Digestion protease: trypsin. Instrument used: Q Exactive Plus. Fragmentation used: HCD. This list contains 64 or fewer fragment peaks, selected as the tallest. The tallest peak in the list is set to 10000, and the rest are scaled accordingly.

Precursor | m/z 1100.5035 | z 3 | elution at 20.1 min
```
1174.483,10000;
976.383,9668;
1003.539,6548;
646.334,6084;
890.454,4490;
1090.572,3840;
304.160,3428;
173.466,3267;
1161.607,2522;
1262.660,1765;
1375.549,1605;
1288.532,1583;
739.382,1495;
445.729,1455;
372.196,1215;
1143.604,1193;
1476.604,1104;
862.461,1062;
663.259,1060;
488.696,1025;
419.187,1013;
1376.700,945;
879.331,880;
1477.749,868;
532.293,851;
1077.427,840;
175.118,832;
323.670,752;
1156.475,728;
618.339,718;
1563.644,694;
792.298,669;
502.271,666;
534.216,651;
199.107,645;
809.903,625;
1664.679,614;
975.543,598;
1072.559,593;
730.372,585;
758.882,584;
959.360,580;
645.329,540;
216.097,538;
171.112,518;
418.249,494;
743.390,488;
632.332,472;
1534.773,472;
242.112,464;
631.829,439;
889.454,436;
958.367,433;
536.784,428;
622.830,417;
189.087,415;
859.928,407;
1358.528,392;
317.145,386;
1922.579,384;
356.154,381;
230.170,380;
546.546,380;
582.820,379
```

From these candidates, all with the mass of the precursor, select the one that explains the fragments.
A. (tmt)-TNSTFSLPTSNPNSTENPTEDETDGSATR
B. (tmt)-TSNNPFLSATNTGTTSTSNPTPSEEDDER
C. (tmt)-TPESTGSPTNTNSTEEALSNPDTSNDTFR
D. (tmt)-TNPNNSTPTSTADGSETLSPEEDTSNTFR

Option B: (tmt)-TSNNPFLSATNTGTTSTSNPTPSEEDDER.

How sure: confident, 99%
Identified fragments: 1174.483 [y10], 976.383 [y8], 1003.539 [b7], 646.334 [b4], 890.454 [b6], 1090.572 [b8], 304.160 [y2], 1161.607 [b9], 1262.660 [b10], 1375.549 [y12], 1288.532 [y11], 1143.604 [b9-H2O], 1476.604 [y13], 862.461 [a6], 663.259 [y5], 488.696 [y8²⁺], 419.187 [y3], 1376.700 [b11], 879.331 [y7], 1477.749 [b12], 532.293 [b3], 1077.427 [y9], 175.118 [y1], 1156.475 [y10-H2O], 618.339 [a4], 1563.644 [y14], 792.298 [y6], 534.216 [y4], 199.107 [internal PT], 1664.679 [y15], 975.543 [a7], 1072.559 [b8-H2O], 959.360 [y8-NH3], 216.097 [internal TN], 171.112 [internal PT-CO], 418.249 [b2], 743.390 [b5], 1534.773 [b13], 958.367 [y8-H2O], 189.087 [internal TS], 1358.528 [y12-NH3], 317.145 [internal TNT], 230.170 [intact tag]